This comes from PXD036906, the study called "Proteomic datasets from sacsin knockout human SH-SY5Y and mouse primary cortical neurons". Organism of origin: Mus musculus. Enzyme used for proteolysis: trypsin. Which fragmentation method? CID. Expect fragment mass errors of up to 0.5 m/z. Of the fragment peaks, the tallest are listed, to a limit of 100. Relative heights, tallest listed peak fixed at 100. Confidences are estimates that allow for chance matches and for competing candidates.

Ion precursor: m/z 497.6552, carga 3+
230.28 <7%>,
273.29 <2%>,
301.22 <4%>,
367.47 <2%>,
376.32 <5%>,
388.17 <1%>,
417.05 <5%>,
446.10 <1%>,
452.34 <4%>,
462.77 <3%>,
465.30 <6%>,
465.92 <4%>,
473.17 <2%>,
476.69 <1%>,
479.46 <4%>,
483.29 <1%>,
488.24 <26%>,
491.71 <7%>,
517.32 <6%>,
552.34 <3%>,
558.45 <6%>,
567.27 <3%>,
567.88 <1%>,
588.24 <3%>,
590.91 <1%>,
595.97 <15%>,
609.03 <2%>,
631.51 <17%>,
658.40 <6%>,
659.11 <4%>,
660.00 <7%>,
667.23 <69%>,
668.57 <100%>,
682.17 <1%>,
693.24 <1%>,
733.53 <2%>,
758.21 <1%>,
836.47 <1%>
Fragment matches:
301.22 b(1)+
367.47 y(2)++
376.32 y(1)+
452.34 y(4)++
488.24 y(5)++
517.32 b(3)+
552.34 y(6)++
558.45 b(7)++
588.24 b(4)+
595.97 y(7)++
Peptide matches:
1. [TMT6plex]-ASEAAVK[TMT6plex]K[TMT6plex] (prob. 0.99)
Precursor error: +0.1 ppm; Intensity explained: 22%; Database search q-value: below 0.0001; Protein's organism: Mus musculus; Stretches of unproven order: A5-V6